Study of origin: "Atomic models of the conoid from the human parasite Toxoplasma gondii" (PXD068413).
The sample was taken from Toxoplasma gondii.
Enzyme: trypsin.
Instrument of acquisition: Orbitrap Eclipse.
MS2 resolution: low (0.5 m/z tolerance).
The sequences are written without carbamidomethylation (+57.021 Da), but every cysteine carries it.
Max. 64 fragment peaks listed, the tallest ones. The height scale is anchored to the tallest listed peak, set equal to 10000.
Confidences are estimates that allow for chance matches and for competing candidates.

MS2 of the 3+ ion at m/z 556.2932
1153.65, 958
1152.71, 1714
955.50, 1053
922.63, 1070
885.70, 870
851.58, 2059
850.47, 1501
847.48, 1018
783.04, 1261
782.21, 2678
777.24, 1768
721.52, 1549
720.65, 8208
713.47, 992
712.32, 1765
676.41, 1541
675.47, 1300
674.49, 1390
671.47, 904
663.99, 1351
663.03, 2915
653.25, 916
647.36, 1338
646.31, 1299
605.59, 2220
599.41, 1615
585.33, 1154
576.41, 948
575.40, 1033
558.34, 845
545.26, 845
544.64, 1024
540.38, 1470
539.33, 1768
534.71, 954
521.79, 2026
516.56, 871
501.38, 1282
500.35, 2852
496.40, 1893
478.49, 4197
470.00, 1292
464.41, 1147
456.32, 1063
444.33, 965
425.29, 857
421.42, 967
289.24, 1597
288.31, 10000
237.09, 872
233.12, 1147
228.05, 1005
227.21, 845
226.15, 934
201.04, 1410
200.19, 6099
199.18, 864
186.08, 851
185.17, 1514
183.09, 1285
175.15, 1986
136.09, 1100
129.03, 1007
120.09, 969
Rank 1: NLDDGRFHIVPDLR, almost certain, 99%
Modified residues: none
Calculated mass: 1665.8587 Da
Precursor mass error: -0.6 ppm
Share of listed intensity explained: 48%
Source protein: Uncharacterized protein (TGME49_309600, A0A125YR84)
Protein positions: 589-602
Protein's organism: Toxoplasma gondii
Interpreted peaks: 120.09 -> immonium F, 175.15 -> y1, 200.19 -> a2, 288.31 -> y2, 425.29 -> y7 2+, 478.49 -> b8 2+, 500.35 -> y4, 501.38 -> y4 isotope, 534.71 -> b9 2+, 575.40 -> b10-H2O 2+, 599.41 -> y5, 605.59 -> y10 2+, 663.03 -> y11 2+, 671.47 -> b6, 720.65 -> y12 2+, 777.24 -> y13 2+, 955.50 -> b8, 1152.71 -> y9, 1153.65 -> y9 isotope